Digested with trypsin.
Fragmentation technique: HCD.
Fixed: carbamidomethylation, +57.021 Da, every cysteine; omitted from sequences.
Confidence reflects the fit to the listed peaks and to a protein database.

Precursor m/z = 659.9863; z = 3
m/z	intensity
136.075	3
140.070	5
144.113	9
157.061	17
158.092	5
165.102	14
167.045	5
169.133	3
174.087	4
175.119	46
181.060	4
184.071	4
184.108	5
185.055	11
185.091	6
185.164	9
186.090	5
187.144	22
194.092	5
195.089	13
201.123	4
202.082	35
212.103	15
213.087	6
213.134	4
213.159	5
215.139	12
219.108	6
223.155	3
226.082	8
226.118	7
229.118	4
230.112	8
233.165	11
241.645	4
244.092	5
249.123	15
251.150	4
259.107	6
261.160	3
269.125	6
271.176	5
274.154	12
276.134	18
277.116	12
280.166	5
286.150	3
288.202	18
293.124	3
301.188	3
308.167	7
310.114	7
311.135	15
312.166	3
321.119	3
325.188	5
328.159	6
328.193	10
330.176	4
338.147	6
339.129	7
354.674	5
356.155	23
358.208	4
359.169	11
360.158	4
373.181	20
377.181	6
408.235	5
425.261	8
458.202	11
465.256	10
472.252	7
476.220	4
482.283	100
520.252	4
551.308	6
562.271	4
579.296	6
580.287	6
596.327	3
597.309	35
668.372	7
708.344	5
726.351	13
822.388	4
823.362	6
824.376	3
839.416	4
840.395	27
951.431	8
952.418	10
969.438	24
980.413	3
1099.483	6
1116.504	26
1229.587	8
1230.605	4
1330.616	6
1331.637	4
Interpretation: SNRFQTLYENENGHIR
Confidence: probable, 90%
Mods: none | Molecular formula: C84H128N28O28 | Monoisotopic mass: 1976.9453 Da | Bonds covered: 7 of 15 | Neutral mass: 1976.937 Da
Assigned peaks: 175.12 -> y(1), 288.20 -> y(2), 425.26 -> y(3), 213.13 -> y(3)(2+), 482.28 -> y(4), 241.65 -> y(4)(2+), 596.33 -> y(5), 839.42 -> y(7), 202.08 -> b(2), 158.09 -> y(1)-NH3, 271.18 -> y(2)-NH3, 408.24 -> y(3)-NH3, 465.26 -> y(4)-NH3, 579.30 -> y(5)-NH3, 708.34 -> y(6)-NH3, 354.67 -> y(6)-NH3(2+), 822.39 -> y(7)-NH3, 951.43 -> y(8)-NH3, 476.22 -> y(8)-NH3(2+), 184.07 -> b(2)-H2O, 185.06 -> b(2)-NH3, 359.17 -> b(6)-NH3(2+), 174.09 -> a(2), 377.18 -> int FQT, 136.08 -> imm Y